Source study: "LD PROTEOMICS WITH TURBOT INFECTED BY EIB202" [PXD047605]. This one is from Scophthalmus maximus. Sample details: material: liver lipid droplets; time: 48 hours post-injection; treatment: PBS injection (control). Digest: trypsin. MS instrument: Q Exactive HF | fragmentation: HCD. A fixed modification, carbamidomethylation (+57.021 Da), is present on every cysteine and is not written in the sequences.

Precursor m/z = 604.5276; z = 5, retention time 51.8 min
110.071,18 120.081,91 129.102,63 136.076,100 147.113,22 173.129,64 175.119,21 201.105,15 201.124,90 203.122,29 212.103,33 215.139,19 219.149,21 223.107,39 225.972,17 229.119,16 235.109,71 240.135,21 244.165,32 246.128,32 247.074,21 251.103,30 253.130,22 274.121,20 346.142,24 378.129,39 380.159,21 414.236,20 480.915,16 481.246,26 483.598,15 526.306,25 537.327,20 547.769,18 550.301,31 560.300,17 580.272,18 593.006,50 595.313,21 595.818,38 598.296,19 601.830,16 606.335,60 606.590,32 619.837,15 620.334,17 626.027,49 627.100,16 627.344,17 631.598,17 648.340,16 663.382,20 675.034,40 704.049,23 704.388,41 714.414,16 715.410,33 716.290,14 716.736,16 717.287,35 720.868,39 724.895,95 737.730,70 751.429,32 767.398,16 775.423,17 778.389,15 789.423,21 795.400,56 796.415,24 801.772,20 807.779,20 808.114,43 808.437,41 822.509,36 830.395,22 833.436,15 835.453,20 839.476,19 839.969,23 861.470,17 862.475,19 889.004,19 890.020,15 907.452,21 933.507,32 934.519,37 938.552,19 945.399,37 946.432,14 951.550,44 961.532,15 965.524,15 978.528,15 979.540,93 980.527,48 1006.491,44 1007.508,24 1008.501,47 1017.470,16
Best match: YSFVTPLTSM(ox)VVTKPLGESTDVLHKPR, 0.99
Chemical formula: C136H220N34O41S
Theoretical neutral mass: 3017.5896 Da
Error: +4.0 ppm
Matched intensity: 33%
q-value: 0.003
Measured neutral mass: 3017.602 Da
Ion assignments: 136.08 Y immonium | 724.90 y13²⁺ | 120.08 F immonium | 737.73 y20³⁺ | 593.01 y16³⁺ | 626.03 y17³⁺ | 808.11 y22³⁺ M+1 | 704.39 y19³⁺ M+1 | 808.44 b7 | 675.03 y18³⁺ | 223.11 a2 | 251.10 b2 | 526.31 y14³⁺ | 704.05 y19³⁺ | 175.12 y1 | 380.16 b3-H2O | 537.33 y4 | 807.78 y22³⁺ | 598.30 b5 | 839.48 y15²⁺ | 889.00 y16²⁺ | 938.55 y17²⁺ | 110.07 H immonium | 580.27 b5-H2O | 775.42 y21³⁺ | 620.33 y11²⁺ M+1 | 619.84 y11²⁺ | 483.60 y13³⁺